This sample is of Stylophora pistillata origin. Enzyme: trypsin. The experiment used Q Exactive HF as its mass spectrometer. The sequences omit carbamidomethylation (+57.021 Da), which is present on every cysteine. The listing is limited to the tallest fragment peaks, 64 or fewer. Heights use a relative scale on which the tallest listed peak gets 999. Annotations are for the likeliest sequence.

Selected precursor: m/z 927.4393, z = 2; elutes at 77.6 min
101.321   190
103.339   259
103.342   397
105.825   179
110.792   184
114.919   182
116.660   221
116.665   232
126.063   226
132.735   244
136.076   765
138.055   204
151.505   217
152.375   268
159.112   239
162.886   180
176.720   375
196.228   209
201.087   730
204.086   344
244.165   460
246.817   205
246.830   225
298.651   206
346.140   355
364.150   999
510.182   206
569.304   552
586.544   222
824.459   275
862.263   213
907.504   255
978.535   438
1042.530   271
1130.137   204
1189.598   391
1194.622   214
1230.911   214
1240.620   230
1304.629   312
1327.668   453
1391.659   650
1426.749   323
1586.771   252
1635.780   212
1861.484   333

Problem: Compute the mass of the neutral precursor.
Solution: 1852.864 Da, found by subtracting 1.00728 from the m/z and multiplying the difference by 2.

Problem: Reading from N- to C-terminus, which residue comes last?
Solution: Lysine [K].

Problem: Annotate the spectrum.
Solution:
136.08  imm(Y)
201.09  b2
244.17  y2
346.14  b3-18
364.15  b3
569.30  y5
824.46  y8
907.50  y9-64
978.54  y10-64
1042.53  y10
1189.60  y11
1304.63  y12
1327.67  y13-64
1391.66  y13
1635.78  y15-18

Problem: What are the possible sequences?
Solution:
1. EAYVSDFAM(ox)AAIHTSPK	99%

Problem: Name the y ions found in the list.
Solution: y2, y5, y8, y10, y11, y12 and y13.

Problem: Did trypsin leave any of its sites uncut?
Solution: Count: 0.

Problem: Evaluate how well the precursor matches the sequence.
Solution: Computed m/z 927.4406, giving -1.3 ppm error.

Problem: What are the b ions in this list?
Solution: b2 and b3.